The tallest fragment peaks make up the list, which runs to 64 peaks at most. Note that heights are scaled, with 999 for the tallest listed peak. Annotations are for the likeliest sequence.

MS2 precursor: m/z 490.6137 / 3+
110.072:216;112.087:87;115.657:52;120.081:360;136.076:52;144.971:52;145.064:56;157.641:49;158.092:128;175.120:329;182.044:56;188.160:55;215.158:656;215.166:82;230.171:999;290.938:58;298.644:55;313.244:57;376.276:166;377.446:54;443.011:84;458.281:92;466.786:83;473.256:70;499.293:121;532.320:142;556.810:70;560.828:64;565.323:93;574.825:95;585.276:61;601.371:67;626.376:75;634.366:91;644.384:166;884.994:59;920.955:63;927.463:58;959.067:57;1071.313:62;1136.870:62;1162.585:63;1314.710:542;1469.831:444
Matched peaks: y1 +R at 175.120; y7++ at 499.293; y8++ +D at 556.810; b2 +[TMT6plex]-QD at 473.256; b7++ at 574.825; y1-NH3 at 158.092; parent at 1469.831; imm. R-NH3 at 112.087; imm. F at 120.081; whole tag at 230.171
Proposed peptides:
1. [TMT6plex]-QDK[TMT6plex]GGFGFR, 98%
Mods: a TMT 6/10/11-plex tag on the N-terminus and a TMT 6/10/11-plex tag on K3
Theoretical neutral mass: 1468.8192 Da
Error: +0.0 ppm
Bond coverage: 4 of 8
From protein: Eukaryotic translation initiation factor 4H (EIF4H, Q15056)
Residues: 121-129
Taxon: Homo sapiens
Neutral mass: 1468.819 Da
Stretches of unproven order: K3-G7

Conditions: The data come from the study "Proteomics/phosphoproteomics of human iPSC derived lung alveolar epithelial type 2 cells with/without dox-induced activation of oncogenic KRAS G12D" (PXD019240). Sample organism: Homo sapiens. Sample conditions: strain: iPSC line with NKX2-1 GFP and SFTPC tdTomato reporters; material: iPSC-derived alveolar epithelial type 2 cells; genotype: doxycycline-inducible KRAS G12D in AAVS1; extract: whole proteome; tmt mix: doxycycline vs vehicle. Digestion enzyme: trypsin. Data acquired on Q Exactive HF-X. These are deconvoluted peaks, so an ion of higher charge, the precursor included, can appear at its 1+ m/z.